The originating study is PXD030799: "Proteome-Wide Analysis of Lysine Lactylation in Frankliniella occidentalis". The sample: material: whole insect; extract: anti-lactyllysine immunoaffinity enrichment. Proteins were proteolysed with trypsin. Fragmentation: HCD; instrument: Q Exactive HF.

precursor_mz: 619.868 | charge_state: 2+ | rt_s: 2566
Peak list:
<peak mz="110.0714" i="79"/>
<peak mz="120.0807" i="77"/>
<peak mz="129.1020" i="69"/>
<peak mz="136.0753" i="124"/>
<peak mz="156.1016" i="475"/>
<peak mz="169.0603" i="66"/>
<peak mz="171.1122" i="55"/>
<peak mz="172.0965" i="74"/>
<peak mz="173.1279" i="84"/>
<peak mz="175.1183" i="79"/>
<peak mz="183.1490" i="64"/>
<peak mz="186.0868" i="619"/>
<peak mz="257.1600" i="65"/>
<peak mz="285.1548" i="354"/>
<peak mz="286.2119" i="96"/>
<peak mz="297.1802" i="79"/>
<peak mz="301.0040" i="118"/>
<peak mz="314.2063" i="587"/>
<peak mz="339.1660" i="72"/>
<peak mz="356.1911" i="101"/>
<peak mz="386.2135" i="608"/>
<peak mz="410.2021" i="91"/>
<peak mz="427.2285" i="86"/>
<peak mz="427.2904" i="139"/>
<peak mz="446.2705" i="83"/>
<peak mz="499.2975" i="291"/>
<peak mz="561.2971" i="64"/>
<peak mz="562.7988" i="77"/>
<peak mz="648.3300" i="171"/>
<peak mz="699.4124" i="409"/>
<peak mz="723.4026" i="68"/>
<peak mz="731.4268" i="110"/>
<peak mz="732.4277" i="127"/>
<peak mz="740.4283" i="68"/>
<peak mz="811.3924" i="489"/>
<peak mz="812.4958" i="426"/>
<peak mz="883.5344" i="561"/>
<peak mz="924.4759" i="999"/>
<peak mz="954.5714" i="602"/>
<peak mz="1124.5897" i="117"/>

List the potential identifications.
{"ANVAALK(+72.02)IPGGR": "probable"}

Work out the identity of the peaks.
169.0603 b2-NH3, 171.1122 int. VA, 175.1183 y1, 186.0868 b2, 257.1600 a3, 285.1548 b3, 286.2119 int. LK(+72.02)-CO, 314.2063 int. LK(+72.02), 339.1660 b4-NH3, 356.1911 b4, 386.2135 y4, 410.2021 b5-NH3, 427.2285 b5, 427.2904 int. LK(+72.02)I, 499.2975 y5, 699.4124 y6, 723.4026 b7-NH3, 740.4283 b7, 812.4958 y7, 883.5344 y8, 954.5714 y9

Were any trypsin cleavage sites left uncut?
None were missed.

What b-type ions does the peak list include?
b2, b3, b4, b5 and b7.

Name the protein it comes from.
Apolipophorins (LOC113210405, A0A9C6UD72, Frankliniella occidentalis), residues 2287 to 2298.